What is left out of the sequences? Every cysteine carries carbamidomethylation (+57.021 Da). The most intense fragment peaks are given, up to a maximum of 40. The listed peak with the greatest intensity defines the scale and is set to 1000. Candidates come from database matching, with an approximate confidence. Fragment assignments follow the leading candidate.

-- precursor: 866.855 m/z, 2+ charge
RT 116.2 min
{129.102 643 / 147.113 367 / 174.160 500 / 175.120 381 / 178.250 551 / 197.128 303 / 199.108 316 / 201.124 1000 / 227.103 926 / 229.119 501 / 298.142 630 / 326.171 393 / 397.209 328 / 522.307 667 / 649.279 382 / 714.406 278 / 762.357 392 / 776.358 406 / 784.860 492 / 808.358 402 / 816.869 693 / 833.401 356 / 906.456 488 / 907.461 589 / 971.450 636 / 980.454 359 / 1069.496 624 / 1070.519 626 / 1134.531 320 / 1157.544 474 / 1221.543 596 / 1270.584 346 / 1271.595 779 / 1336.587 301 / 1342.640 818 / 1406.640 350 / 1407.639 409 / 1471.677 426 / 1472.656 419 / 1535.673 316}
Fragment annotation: 147.11 -> y(1) +K, 649.28 -> y(6), 762.36 -> y(7) +L, 833.40 -> y(8) +A, 229.12 -> b(2) +DI, 129.10 -> y(1)-H2O, 201.12 -> a(2)
Peptide call: DIDDFM(ox)M(ox)ALDGSENK, 90%
PTMs: oxidation on M6 and oxidation on M7
Molecular formula: C70H109N17O30S2
Monoisotopic mass: 1731.6968 Da
Bond coverage: 5 of 14
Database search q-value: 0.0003
Source protein: Enolase (enol-1, Q27527)
Species: Caenorhabditis elegans
Residues whose order the peaks leave open: D1-I2, D3-M7, D10-N14

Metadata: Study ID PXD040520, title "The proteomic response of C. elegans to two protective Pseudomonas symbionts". This one is from Caenorhabditis elegans. Recorded for this sample: material: whole body; genotype: wild type; treatment: Escherichia coli OP50 (control); time: 12 h post L4 (young adult); medium: peptone-free medium plates. Peptides were generated by digestion with trypsin. Instrument: Orbitrap Fusion Lumos, HCD.